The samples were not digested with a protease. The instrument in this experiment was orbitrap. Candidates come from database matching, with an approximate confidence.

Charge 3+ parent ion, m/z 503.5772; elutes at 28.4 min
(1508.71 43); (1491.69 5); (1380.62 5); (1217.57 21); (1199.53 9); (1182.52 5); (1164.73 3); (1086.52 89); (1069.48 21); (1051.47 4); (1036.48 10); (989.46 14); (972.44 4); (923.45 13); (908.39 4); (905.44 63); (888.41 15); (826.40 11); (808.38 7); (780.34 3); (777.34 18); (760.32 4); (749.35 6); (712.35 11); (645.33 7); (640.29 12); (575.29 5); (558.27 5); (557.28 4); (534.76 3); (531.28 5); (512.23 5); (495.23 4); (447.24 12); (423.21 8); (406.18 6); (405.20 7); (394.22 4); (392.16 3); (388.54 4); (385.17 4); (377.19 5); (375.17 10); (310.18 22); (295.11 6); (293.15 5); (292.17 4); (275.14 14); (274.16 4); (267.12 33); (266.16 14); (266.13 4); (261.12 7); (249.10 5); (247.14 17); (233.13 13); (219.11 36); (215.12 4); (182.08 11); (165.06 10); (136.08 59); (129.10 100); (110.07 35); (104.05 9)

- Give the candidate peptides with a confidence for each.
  {"KYMPYNHQHKY": "very high, 99%"}

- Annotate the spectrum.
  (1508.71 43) precursor+; (1491.69 5) ?; (1380.62 5) y10+; (1217.57 21) ?; (1199.53 9) ?; (1182.52 5) b9-NH3+; (1164.73 3) ?; (1086.52 89) y8+; (1069.48 21) y8-NH3+; (1051.47 4) ?; (1036.48 10) ?; (989.46 14) y7+; (972.44 4) y7-NH3+; (923.45 13) ?; (908.39 4) ?; (905.44 63) ?; (888.41 15) ?; (826.40 11) y6+; (808.38 7) ?; (780.34 3) b6-NH3+; (777.34 18) internal-PYNHQH; (760.32 4) ?; (749.35 6) ?; (712.35 11) y5+; (645.33 7) ?; (640.29 12) internal-PYNHQ; (575.29 5) y4+; (558.27 5) y4-NH3+; (557.28 4) y4-H2O+; (534.76 3) ?; (531.28 5) internal-HQHK; (512.23 5) internal-PYNH; (495.23 4) ?; (447.24 12) y3+; (423.21 8) b3+; (406.18 6) b3-NH3+; (405.20 7) b3-H2O+; (394.22 4) internal-QHK; (392.16 3) ?; (388.54 4) ?; (385.17 4) ?; (377.19 5) ?; (375.17 10) internal-PYN; (310.18 22) y2+; (295.11 6) internal-YM; (293.15 5) y2-NH3+; (292.17 4) b2+; (275.14 14) b2-NH3+; (274.16 4) b2-H2O+; (267.12 33) internal-YM-CO; (266.16 14) internal-HK; (266.13 4) internal-HQ; (261.12 7) internal-PY; (249.10 5) ?; (247.14 17) ?; (233.13 13) internal-PY-CO; (219.11 36) ?; (215.12 4) ?; (182.08 11) y1+; (165.06 10) ?; (136.08 59) immonium Y; (129.10 100) ?; (110.07 35) immonium H; (104.05 9) immonium M

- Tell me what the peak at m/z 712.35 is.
  m/z 712.35 = y5+; the last 5 residues (HQHKY), charge 1+.

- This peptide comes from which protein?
  Acyl-CoA (8-3)-desaturase (FADS1, O60427), residues 255 to 265.